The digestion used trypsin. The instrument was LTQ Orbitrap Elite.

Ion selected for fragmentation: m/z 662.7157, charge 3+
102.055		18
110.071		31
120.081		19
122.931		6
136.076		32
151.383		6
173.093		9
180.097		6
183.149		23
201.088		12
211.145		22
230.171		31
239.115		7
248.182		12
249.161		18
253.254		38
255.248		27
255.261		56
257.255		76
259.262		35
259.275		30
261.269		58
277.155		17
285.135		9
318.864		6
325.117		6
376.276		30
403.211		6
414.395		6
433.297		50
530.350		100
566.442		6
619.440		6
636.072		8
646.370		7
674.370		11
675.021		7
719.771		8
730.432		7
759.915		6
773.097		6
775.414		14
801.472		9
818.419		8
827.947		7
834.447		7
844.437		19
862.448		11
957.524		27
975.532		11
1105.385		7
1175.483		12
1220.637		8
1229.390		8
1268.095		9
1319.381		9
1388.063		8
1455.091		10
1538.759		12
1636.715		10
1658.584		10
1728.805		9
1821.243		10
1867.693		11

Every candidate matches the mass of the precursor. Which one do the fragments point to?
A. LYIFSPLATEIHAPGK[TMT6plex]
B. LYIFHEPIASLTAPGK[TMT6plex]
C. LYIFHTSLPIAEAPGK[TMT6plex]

LYIFHTSLPIAEAPGK[TMT6plex] (C). Ion matches (b and y): 4 for A, 5 for B and 10 for C.

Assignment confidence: secure
Interpreted peaks:
ion	m/z
imm. E	102.06
imm. H	110.07
imm. F	120.08
imm. Y	136.08
whole tag	230.17
a2	249.16
b2	277.16
y1	376.28
y2	433.30
y3	530.35
a5	646.37
b5	674.37
y5	730.43
b6	775.41
y6	801.47
a7	834.45
b7-H2O	844.44
b7	862.45
b8-H2O	957.52
b8	975.53